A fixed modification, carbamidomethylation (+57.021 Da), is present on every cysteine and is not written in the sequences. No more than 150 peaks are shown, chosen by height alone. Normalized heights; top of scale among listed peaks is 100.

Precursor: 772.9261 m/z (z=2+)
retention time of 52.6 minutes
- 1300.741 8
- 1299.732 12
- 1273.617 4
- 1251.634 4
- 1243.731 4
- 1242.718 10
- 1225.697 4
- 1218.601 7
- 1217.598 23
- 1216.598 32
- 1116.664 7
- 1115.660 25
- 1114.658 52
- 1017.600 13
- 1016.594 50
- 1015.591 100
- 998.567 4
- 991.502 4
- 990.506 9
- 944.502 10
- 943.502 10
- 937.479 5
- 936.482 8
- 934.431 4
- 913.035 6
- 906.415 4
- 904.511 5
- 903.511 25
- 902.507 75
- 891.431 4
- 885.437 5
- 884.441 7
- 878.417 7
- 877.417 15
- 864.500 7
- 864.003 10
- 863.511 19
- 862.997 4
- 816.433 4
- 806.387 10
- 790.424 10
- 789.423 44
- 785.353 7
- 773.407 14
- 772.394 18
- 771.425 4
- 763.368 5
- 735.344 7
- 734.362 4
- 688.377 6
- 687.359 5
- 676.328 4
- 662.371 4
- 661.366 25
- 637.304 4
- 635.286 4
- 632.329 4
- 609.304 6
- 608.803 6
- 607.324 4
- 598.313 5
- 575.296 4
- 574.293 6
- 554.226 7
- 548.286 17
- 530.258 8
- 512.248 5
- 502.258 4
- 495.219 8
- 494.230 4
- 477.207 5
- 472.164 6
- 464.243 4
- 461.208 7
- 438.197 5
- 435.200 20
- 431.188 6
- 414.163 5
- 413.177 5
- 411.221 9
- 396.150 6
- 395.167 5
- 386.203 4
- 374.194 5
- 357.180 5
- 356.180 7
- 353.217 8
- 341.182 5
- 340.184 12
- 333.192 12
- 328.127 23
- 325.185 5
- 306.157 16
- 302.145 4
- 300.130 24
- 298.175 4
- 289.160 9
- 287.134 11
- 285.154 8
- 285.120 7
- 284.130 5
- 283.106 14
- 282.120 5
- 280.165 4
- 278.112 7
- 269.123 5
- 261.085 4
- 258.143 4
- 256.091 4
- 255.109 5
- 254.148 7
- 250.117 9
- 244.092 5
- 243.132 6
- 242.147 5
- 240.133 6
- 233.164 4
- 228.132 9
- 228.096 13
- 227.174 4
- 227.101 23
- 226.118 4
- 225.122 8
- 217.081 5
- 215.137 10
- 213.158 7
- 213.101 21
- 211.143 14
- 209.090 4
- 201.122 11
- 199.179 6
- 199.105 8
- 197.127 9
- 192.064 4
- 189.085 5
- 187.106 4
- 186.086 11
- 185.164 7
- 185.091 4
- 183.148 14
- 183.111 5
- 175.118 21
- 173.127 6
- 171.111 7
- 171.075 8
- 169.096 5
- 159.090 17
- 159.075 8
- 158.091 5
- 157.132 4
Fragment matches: 175.118 -> y1, 306.157 -> y2, 435.200 -> y3, 548.286 -> y4, 661.366 -> y5, 789.423 -> y6, 902.507 -> y7, 1015.591 -> y8, 1114.658 -> y9, 1242.718 -> y10, 1299.732 -> y11, 431.188 -> b5, 530.258 -> b6, 158.091 -> y1-NH3, 998.567 -> y8-NH3, 1225.697 -> y10-NH3, 228.096 -> b3-H2O, 285.120 -> b4-H2O, 413.177 -> b5-H2O, 414.163 -> b5-NH3, 512.248 -> b6-H2O, 502.258 -> a6, 269.123 -> TGQ-H2O internal, 285.154 -> GQV internal, 287.134 -> TGQ internal, 386.203 -> TGQV internal, 662.371 -> y5 iso1, 790.424 -> y6 iso1, 903.511 -> y7 iso1, 904.511 -> y7 iso2, 1016.594 -> y8 iso1, 1017.600 -> y8 iso2, 1115.660 -> y9 iso1, 1116.664 -> y9 iso2, 1243.731 -> y10 iso1, 1300.741 -> y11 iso1
Best match: GSTGQVLLQLLEMR [confident, 99%]
Modifications: none
Calculated mass: 1543.8392 Da
Precursor mass error: -1.0 ppm
Intensity explained: 42%
Backbone bonds with an ion: 11 of 13
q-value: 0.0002
From protein: Small ribosomal subunit protein uS4c (rps4, Q3C1H5)

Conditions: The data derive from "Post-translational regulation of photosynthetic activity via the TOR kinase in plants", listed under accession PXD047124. Sample source (organism): Nicotiana benthamiana. Experimental condition: material: leaf; treatment: biotin labelling; time: 30 min; extract: streptavidin enrichment of biotinylated proteins. The enzyme used for digestion was trypsin. The measurements used Q Exactive as the mass spectrometer and HCD for fragmentation.